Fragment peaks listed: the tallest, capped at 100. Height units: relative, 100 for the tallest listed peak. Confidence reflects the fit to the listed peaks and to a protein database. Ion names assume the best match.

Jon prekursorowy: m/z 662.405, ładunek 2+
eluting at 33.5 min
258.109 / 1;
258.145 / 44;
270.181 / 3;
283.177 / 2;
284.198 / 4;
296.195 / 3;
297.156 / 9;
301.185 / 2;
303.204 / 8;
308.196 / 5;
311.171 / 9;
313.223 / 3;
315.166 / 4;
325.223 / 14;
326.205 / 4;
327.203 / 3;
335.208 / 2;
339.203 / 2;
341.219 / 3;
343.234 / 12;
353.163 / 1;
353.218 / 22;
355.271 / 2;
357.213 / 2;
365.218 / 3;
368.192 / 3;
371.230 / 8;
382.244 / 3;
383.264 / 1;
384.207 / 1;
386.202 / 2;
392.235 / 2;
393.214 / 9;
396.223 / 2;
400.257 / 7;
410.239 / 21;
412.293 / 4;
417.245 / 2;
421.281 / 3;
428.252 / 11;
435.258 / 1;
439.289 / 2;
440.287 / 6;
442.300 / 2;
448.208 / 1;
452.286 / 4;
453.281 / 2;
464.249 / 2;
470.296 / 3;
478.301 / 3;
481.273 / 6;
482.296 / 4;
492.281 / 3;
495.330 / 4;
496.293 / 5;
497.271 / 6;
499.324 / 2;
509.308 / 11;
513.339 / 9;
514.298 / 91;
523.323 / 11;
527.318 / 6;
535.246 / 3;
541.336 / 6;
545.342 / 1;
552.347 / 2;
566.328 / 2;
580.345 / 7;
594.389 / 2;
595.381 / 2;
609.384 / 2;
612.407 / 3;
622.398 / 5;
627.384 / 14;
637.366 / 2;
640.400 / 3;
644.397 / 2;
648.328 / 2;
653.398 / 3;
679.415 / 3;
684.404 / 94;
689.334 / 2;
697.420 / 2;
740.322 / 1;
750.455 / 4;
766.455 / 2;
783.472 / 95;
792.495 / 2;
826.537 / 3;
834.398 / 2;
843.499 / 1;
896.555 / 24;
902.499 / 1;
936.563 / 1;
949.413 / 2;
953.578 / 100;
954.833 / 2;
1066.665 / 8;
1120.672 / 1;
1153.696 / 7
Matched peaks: 258.15: b3 | 270.18: internal GIV | 284.20: internal IGI | 303.20: y3 | 311.17: internal PNV | 327.20: internal GIVG | 343.23: a4 | 353.22: b4-H2O | 368.19: internal PNVG | 371.23: b4 | 383.26: internal IGIV | 392.24: y8²⁺ | 400.26: a5 | 410.24: b5-H2O | 417.25: y4 | 428.25: b5 | 497.27: y5-NH3 | 513.34: a6 | 514.30: y5 | 523.32: b6-H2O | 541.34: b6 | 612.41: a7 | 622.40: b7-H2O | 627.38: y6 | 640.40: b7 | 653.40: p-H2O²⁺ | 679.42: b8-H2O | 684.40: y7 | 697.42: b8 | 766.46: y8-NH3 | 783.47: y8 | 792.50: b9-H2O | 896.56: y9 | 936.56: y10-NH3 | 953.58: y10 | 1066.67: y11 | 1120.67: b12 | 1153.70: y12
Match: GLSIGIVGLPNVGK
Confidence: 0.99
Mods: none
Theoretical neutral mass: 1322.7922 Da
Intensity explained: 77%
From protein: Ribosome-binding ATPase YchF (ychF, Q1DF97)
Protein's organism: Myxococcus xanthus
Measured neutral mass: 1322.795 Da

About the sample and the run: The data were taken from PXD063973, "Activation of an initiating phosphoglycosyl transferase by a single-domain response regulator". The sample material stems from Myxococcus xanthus DK 1622. Sample conditions: strain: DK1622 background; material: cells. enzyme=trypsin. Fragmentation by HCD; spectra measured on Orbitrap Exploris 480.